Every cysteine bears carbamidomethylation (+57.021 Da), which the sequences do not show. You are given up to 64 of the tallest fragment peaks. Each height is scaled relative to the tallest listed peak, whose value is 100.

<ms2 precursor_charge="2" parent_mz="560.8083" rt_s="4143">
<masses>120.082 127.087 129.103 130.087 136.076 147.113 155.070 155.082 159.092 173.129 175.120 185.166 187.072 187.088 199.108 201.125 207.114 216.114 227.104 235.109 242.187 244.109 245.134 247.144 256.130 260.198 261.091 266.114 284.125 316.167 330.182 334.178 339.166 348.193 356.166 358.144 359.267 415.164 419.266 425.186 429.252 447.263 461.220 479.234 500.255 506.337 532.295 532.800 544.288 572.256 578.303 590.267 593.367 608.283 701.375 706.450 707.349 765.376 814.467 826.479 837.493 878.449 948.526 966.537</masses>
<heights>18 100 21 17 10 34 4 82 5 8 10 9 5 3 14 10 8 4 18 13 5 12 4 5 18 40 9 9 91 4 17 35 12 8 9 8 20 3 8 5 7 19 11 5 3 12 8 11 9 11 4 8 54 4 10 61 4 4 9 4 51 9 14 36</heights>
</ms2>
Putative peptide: GPEMLSFVLK (99%)
Molecular formula: C52H85N11O14S | Monoisotopic mass: 1119.5998 Da | Matched intensity: 81% | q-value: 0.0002 | Protein match: 3-oxosteroid 1-dehydrogenase (kstD, P71864) | Residues: 95-104 | Species: Mycobacterium tuberculosis | Observed mass: 1119.602 Da
Peak assignments:
m/z 120.082: immonium F
m/z 127.087: a2
m/z 129.103: y1-H2O
m/z 130.087: y1-NH3
m/z 147.113: y1
m/z 155.082: b2
m/z 173.129: internal-LS-CO
m/z 199.108: internal-PE-CO
m/z 201.125: internal-LS
m/z 207.114: internal-SF-CO
m/z 227.104: internal-PE
m/z 235.109: internal-SF
m/z 242.187: y2-H2O
m/z 245.134: internal-ML
m/z 247.144: internal-FV
m/z 256.130: a3
m/z 260.198: y2
m/z 261.091: internal-EM
m/z 266.114: b3-H2O
m/z 284.125: b3
m/z 316.167: internal-SFV-H2O
m/z 330.182: internal-LSF-H2O
m/z 334.178: internal-SFV
m/z 348.193: internal-LSF
m/z 358.144: internal-PEM
m/z 359.267: y3
m/z 415.164: b4
m/z 447.263: internal-LSFV
m/z 479.234: internal-MLSF
m/z 506.337: y4
m/z 532.295: y9(2+)
m/z 593.367: y5
m/z 706.450: y6
m/z 837.493: y7
m/z 948.526: y8-H2O
m/z 966.537: y8

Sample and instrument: Origin (species): Mycobacterium tuberculosis TBR27. Recorded for this sample: material: inner membrane domain fraction; medium: Middlebrook 7H9 with OADC. Protein digestion was performed with trypsin. The peptides were measured on Q Exactive.